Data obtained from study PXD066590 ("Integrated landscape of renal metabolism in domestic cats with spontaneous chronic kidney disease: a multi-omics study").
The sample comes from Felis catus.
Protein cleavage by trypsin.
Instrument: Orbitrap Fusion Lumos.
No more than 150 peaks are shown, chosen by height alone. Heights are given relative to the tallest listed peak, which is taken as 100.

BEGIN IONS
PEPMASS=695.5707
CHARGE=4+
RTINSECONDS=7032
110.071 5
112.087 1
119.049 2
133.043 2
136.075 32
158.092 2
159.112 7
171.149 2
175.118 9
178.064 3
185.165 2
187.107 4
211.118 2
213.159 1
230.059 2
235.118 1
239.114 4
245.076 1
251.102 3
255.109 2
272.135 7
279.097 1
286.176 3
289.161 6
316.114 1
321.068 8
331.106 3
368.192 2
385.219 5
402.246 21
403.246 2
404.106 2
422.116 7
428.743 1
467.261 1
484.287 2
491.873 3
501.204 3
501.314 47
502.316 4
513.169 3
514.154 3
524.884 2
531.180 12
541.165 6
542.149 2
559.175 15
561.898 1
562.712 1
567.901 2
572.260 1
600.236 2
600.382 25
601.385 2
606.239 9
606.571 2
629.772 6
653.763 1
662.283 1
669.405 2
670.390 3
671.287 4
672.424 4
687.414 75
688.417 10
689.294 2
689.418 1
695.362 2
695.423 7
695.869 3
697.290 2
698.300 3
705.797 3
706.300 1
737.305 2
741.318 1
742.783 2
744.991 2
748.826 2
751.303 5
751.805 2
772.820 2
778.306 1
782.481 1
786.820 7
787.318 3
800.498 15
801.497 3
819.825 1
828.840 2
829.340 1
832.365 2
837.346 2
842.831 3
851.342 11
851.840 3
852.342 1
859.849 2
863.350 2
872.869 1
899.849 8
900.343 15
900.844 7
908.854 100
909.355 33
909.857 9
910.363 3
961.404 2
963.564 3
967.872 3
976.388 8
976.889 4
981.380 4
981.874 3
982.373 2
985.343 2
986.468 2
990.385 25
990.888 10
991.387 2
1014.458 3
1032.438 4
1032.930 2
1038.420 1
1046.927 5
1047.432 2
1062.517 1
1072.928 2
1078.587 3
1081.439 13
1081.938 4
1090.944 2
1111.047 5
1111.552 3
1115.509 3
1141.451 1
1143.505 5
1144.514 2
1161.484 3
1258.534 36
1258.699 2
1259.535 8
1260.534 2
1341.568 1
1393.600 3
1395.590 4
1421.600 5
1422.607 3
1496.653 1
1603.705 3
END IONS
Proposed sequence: C[Carbamidomethyl]C[Carbamidomethyl]THPEAERLSC[Carbamidomethyl]AEDYLSVVLNR
ID confidence: near certain, 99%
Precursor error: +0.5 ppm
Share of listed intensity explained: 78%
Backbone bonds with an ion: 18 of 22
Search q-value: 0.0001
Source protein: Albumin (ALB, P49064)
Position in protein: 461-483
Precursor neutral mass: 2778.254 Da
Fragment matches: 110.071 = Imm-H; 112.087 = Imm-R-NH3; 133.043 = a1; 136.075 = Imm-Y; 158.092 = y1-NH3; 159.112 = internal SV-CO; 175.118 = y1; 185.165 = internal VL-CO; 187.107 = internal SV; 211.118 = internal TH-CO; 213.159 = internal VL; 235.118 = internal HP; 239.114 = internal TH; 245.076 = internal ED; 251.102 = internal DY-CO; 272.135 = y2-NH3; 279.097 = internal DY; 286.176 = internal SVV; 289.161 = y2; 316.114 = internal AED; 321.068 = b2; 385.219 = y3-NH3; 402.246 = y3; 403.246 = y3 isotope; 404.106 = b3-H2O; 422.116 = b3; 484.287 = y4-NH3; 501.204 = b12+++; 501.314 = y4; 502.316 = y4 isotope; 524.884 = b13+++; 531.180 = a4; 541.165 = b4-H2O; 559.175 = b4; 562.712 = b9-NH3++; 567.901 = b14+++; 600.382 = y5; 601.385 = y5 isotope; 606.239 = b15+++; 606.571 = b15+++ isotope; 662.283 = b11-H2O++; 669.405 = y6-H2O; 670.390 = y6-NH3; 671.287 = b11++; 687.414 = y6; 688.417 = y6 isotope; 689.418 = y6 2nd isotope; 742.783 = b12-NH3++; 751.303 = b12++; 751.805 = b12++ isotope; 778.306 = b13-NH3++; 782.481 = y7-H2O; 786.820 = b13++; 787.318 = b13++ isotope; 800.498 = y7; 801.497 = y7 isotope; 842.831 = b14-NH3++; 851.342 = b14++; 851.840 = b14++ isotope; 852.342 = b14++ 2nd isotope; 899.849 = b15-H2O++; 900.343 = b15-NH3++; 900.844 = b15-NH3++ isotope; 908.854 = b15++; 909.355 = b15++ isotope; 909.857 = b15++ 2nd isotope; 910.363 = b15++ 3rd isotope; 963.564 = y8; 981.380 = b16-H2O++; 981.874 = b16-H2O++ isotope; 982.373 = b16-H2O++ 2nd isotope; 985.343 = b8; 990.385 = b16++; 990.888 = b16++ isotope; 991.387 = b16++ 2nd isotope; 1038.420 = b17-NH3++; 1046.927 = b17++; 1047.432 = b17++ isotope; 1062.517 = y18++; 1078.587 = y9; 1081.439 = b18-H2O++; 1081.938 = b18-H2O++ isotope; 1111.047 = y19++; 1111.552 = y19++ isotope; 1141.451 = b9; 1341.568 = b11